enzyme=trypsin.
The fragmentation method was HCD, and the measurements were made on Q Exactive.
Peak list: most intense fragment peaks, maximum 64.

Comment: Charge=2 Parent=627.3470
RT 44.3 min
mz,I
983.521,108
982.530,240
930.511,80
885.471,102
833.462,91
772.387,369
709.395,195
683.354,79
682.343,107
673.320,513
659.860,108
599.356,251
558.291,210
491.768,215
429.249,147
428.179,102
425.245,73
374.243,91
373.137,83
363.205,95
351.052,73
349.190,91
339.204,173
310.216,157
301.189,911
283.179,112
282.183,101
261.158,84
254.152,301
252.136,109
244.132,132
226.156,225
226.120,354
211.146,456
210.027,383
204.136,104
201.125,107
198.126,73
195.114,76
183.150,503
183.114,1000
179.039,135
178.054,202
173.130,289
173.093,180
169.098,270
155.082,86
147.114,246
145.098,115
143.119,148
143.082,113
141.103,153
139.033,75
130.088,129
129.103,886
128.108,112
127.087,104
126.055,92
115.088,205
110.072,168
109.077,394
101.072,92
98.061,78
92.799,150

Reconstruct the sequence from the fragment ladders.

Precursor m/z 627.3470, charge 2+, neutral mass 1252.679 Da.

y ladder, starting at 19.018 for water plus a proton, read from the C-terminus:
y1 147.114: +128.096 = K
y2 204.136: +57.022 = G
y3 301.189: +97.053 = P
y? 429.249: +128.060 = a gap that fits Q, or A + G (order open)
y? 558.291: +129.042 = E
y? 673.320: +115.029 = D
y? 772.387: +99.067 = V
y? 885.471: +113.084 = L/I
y? 982.530: +97.059 = P
From the final y ion to the full peptide (MH+): 271.16 = a gap (residues unknown)

These singly charged ions give only part of the sequence: (271.16 Da)PLVDE(128.060 Da)PGK. Mass does not tell L from I, so L stands for either.

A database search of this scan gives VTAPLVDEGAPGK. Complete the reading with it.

271.16 Da is VTA, whose residues add up to 271.153.
128.060 Da is GA, whose residues add up to 128.059.
Its calculated mass is 1252.666 Da, and the precursor gives 1252.679.

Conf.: very high, 99%
Labelled peaks:
y1-H2O 129.103
y1-NH3 130.088
y1 147.114
a2 173.130
b2-H2O 183.114
b2 201.125
y2 204.136
int GAP 226.120
b3-H2O 254.152
int APL 282.183
y3-H2O 283.179
y3 301.189
int PLV 310.216
int DEGA 373.137
int PLVD 425.245
y5 429.249
y10²⁺ 491.768
y6 558.291
y7 673.320
y8 772.387
y9 885.471
y10 982.530